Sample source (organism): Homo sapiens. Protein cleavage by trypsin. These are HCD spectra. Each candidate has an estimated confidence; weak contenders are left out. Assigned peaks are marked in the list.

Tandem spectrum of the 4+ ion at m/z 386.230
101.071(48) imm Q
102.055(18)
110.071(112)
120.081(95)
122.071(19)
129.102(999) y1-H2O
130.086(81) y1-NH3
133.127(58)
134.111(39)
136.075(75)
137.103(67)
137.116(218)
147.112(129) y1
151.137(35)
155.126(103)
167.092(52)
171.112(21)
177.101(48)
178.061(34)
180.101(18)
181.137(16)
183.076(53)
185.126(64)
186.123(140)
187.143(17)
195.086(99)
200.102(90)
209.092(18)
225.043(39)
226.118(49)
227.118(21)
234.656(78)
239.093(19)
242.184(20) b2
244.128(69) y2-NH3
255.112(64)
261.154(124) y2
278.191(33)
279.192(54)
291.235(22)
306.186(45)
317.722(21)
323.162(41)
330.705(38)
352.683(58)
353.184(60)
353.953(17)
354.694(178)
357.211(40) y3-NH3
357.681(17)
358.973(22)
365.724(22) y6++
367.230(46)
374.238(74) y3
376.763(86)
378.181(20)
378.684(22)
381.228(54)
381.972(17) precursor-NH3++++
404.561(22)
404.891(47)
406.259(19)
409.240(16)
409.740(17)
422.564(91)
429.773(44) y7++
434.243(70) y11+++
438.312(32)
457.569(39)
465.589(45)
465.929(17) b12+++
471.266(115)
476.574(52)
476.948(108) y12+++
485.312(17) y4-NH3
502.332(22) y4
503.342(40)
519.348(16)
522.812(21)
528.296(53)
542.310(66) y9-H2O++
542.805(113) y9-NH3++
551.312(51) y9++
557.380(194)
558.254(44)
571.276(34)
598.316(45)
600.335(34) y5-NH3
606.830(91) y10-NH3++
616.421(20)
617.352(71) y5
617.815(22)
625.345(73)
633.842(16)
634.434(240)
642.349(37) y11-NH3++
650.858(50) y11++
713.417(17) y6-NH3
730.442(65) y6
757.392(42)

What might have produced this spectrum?
1. LKAQQDKLDKINK (firm)

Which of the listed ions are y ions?
y1, y2, y3, y4, y5, y6, y7, y9, y11 and y12.